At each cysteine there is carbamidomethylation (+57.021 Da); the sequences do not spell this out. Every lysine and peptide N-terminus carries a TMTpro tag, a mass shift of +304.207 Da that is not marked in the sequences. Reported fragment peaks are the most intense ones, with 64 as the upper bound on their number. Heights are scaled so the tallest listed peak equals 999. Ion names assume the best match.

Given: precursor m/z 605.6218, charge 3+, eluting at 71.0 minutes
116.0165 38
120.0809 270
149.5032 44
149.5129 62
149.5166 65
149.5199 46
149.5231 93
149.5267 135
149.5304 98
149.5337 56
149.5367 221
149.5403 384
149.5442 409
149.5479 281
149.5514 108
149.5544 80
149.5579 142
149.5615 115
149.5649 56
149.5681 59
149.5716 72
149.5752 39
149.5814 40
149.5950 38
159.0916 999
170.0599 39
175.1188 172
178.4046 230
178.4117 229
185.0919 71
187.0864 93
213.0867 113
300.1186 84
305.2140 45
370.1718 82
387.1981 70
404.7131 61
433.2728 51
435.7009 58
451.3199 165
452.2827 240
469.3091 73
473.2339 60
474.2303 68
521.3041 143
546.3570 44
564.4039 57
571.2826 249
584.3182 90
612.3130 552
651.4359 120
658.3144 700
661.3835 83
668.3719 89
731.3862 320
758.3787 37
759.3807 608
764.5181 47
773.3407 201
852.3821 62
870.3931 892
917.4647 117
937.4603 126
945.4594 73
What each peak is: 120.0809 -> Imm-F | 159.0916 -> Imm-W | 175.1188 -> y1 | 185.0919 -> internal SP | 213.0867 -> internal PD | 300.1186 -> internal PDS | 305.2140 -> tag ion | 370.1718 -> y3-NH3 | 387.1981 -> y3 | 435.7009 -> y8++ | 452.2827 -> b1 | 474.2303 -> y4 | 571.2826 -> y5 | 584.3182 -> a2 | 612.3130 -> b2 | 658.3144 -> y6 | 731.3862 -> a3 | 759.3807 -> b3 | 773.3407 -> y7 | 852.3821 -> y8-H2O | 870.3931 -> y8 | 917.4647 -> a4 | 945.4594 -> b4
Leading candidate: FCFWPDSPSPDR
Conf.: very strong, 99%
Other contenders: none
Molecular formula: C77[13C]7H116N18[15N]2O23S
Calculated mass: 1813.8418 Da
Bond coverage: 10 of 11
From protein: Zinc finger C3HC-type protein 1 (ZC3HC1, Q86WB0)
Taxon: Homo sapiens
Precursor neutral mass: 1813.844 Da
Residues whose order the peaks leave open: P10-D11

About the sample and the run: The sample was taken from Homo sapiens. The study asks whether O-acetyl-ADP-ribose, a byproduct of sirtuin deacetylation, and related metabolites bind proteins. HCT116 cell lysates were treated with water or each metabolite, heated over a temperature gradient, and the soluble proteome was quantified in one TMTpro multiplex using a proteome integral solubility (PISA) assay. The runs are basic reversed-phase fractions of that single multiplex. Conditions of this sample: strain: HCT116; material: cell lysate; extract: soluble fraction after 48-58 °C heat gradient; multiplexed treatments: water control, O-acetyl-ADP-ribose, ADP-ribose, nicotinamide, NAD, AMP (1 mM each). The proteins underwent trypsin digestion. MS instrument: Orbitrap Fusion Lumos | fragmentation: HCD.